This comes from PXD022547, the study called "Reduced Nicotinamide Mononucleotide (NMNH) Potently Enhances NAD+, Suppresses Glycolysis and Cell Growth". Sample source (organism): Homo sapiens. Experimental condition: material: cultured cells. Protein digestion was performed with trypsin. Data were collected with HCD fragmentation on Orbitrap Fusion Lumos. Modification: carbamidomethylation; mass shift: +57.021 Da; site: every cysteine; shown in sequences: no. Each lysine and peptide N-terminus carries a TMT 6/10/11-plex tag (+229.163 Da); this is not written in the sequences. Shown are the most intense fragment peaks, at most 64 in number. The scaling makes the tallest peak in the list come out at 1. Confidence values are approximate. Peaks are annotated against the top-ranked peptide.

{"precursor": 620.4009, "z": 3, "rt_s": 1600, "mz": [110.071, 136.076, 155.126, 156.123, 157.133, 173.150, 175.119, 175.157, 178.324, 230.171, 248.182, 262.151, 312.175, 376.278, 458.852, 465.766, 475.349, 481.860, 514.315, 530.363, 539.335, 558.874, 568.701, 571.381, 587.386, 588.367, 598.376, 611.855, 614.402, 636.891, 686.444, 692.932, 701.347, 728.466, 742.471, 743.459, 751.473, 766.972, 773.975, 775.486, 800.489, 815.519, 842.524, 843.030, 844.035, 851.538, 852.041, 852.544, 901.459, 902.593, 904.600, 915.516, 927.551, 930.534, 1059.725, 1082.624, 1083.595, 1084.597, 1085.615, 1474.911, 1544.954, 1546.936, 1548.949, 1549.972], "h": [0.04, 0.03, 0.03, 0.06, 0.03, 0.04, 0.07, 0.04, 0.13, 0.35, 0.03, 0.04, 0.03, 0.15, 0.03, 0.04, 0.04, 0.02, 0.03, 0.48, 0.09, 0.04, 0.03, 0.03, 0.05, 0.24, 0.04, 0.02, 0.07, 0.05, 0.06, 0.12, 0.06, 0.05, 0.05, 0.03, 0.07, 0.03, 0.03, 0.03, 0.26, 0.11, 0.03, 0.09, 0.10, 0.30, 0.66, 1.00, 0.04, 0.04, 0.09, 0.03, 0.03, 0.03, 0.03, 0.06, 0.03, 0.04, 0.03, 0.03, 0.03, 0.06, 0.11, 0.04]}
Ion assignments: intact tag (230.171), y1 (376.278), y2 (475.349), b3(2+) (530.363), b4(2+) (558.874), y3-18 (571.381), b5(2+) (587.386), precursor-18(3+) (614.402), y8(2+) (636.891), y4 (686.444), b7(2+) (692.932), b8(2+) (742.471), y5 (743.459), y6 (800.489), y7 (915.516), b3 (1059.725)
ID: KKDGGPNVK
Match confidence: confident, 99%
Could also be: none found
Modifications: only the fixed ones; Elemental formula: C72[13C]16H151N17[15N]4O21; Calculated monoisotopic mass: 1858.1812 Da; Error: -0.2 ppm; Share of listed intensity explained: 30%; Bond coverage: 7 of 8; Species: Homo sapiens; Precursor neutral mass: 1858.181 Da